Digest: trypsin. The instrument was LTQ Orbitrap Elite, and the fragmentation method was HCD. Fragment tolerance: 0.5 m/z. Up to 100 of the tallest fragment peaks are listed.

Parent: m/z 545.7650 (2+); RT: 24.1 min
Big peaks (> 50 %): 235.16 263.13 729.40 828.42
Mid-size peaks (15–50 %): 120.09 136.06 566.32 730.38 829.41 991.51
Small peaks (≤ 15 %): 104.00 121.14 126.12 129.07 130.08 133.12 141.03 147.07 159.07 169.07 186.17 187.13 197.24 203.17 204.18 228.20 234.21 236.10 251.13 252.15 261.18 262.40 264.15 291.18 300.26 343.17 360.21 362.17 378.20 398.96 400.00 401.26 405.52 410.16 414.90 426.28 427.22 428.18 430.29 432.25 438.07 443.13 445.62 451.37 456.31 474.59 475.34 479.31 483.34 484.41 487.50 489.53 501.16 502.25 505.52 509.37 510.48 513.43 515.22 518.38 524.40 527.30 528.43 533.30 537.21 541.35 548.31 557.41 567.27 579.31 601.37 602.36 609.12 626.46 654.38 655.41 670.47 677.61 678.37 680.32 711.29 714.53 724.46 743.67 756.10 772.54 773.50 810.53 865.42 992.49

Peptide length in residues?
Length: 10 residues.

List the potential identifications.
{"VYVYGMSGSK": "99%"}

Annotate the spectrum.
104.00 is imm. M, 129.07 is y1-H2O, 136.06 is imm. Y, 147.07 is y1, 234.21 is y2, 235.16 is a2, 263.13 is b2, 291.18 is y3, 360.21 is y4-H2O, 362.17 is b3, 378.20 is y4, 509.37 is y5, 548.31 is y6-H2O, 566.32 is y6, 567.27 is y6 13C, 729.40 is y7, 730.38 is y7 13C, 828.42 is y8, 829.41 is y8 13C, 991.51 is y9, 992.49 is y9 13C